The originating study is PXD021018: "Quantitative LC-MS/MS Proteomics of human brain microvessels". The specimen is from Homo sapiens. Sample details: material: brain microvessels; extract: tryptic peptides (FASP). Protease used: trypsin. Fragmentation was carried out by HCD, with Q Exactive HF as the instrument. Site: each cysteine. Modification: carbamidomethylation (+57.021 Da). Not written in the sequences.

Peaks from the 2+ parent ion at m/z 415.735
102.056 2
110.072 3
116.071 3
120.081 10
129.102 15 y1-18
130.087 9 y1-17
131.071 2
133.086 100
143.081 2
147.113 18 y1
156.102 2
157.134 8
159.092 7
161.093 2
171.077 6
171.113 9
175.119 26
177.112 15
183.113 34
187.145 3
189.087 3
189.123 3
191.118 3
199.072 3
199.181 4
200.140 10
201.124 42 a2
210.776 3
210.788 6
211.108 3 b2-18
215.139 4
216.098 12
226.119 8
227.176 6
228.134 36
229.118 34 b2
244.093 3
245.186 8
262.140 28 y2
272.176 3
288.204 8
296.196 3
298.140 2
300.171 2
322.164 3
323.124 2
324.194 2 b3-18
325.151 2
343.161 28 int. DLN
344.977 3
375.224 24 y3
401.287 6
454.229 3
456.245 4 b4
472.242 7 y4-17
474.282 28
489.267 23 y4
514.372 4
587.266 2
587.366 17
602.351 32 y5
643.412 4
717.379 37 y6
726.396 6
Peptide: LDLNLDK (99%)
Modifications: none
Matched intensity: 41%
Bond coverage: 6 of 6
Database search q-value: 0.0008
Protein's organism: Homo sapiens
Observed mass: 829.455 Da
Residues the ladder does not order: none